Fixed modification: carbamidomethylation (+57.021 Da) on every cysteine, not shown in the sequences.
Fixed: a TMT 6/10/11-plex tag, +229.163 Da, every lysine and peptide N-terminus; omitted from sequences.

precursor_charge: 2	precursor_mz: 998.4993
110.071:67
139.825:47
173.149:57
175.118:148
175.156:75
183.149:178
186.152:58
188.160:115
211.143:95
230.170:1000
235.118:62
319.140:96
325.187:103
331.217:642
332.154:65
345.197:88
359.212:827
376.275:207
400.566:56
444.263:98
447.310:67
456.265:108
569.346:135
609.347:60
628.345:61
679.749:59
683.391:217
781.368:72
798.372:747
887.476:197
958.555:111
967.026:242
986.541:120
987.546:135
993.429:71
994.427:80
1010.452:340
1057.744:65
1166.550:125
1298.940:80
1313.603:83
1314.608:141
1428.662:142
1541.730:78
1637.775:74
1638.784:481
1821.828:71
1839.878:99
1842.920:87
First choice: EPLNFGVPDGSTGFSSR (0.99)
Mods: only the fixed ones
Explained intensity: 68%
Backbone bonds with an ion: 9 of 16
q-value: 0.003
Observed mass: 1994.984 Da
Residues whose order the peaks leave open: P8-D9, G10-S16
Ion assignments:
230.17 whole tag
359.21 b1
798.37 y8
331.22 a1
1010.45 y10
683.39 b4
887.48 b6
183.15 internal PL-CO
175.12 y1
569.35 b3
987.55 b7+i
1166.55 y12
986.54 b7
958.56 a7
456.27 b2
325.19 internal PLN
319.14 internal NFG
211.14 internal PL
1313.60 y13
994.43 y10-NH3+i
1637.78 y16
993.43 y10-NH3
332.15 y3-NH3
628.35 internal PLNFGV

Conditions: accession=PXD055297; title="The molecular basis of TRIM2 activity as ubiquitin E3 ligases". The study covers Homo sapiens and Mus musculus. The sample: method: TMT isobaric labelling, high pH reversed-phase fractionation, nanoLC-MS/MS DDA; fraction: fraction 11. The digest was prepared with trypsin. Fragmentation method: HCD.